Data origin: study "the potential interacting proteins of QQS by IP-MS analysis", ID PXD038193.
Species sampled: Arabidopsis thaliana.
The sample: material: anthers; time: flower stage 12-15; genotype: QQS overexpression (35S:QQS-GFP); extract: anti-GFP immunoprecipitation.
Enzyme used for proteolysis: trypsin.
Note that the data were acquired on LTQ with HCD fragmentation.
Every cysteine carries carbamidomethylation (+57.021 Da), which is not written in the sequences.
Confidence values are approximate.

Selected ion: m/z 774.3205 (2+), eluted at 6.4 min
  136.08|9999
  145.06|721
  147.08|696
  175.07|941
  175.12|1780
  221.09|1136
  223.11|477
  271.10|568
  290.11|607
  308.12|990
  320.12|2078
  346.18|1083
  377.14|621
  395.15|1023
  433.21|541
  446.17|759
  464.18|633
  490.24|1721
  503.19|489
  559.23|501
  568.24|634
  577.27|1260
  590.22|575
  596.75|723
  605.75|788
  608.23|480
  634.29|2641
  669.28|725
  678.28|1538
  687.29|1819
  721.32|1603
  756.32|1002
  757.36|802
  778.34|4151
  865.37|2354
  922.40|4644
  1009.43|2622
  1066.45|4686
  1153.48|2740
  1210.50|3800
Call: SSYGSGSGSGSGSGSGNR 99%
Modified residues: none; Chemical formula: C57H90N22O29; Theoretical neutral mass: 1546.6244 Da; Explained intensity: 91%; Backbone bonds with an ion: 15 of 17; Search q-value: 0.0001; Residues the ladder does not order: G16-N17
Annotated peaks: imm. Y at 136.08, y13 at 1066.45, y11 at 922.40, y9 at 778.34, y15 at 1210.50, y14 at 1153.48, y7 at 634.29, y12 at 1009.43, y10 at 865.37, b3-H2O at 320.12, y16 2+ at 687.29, y1 at 175.12, y5 at 490.24, y8 at 721.32, y16-H2O 2+ at 678.28, y6 at 577.27, int(YG) at 221.09, y3 at 346.18, b4 at 395.15, int(SYG) at 308.12, b2 at 175.07, y15 2+ at 605.75, y15-H2O 2+ at 596.75, int(GS) at 145.06, a2 at 147.08, y14-H2O 2+ at 568.24, b5-H2O at 464.18, b4-H2O at 377.14, int(SYG-H2O) at 290.11, y4 at 433.21, b7-H2O at 608.23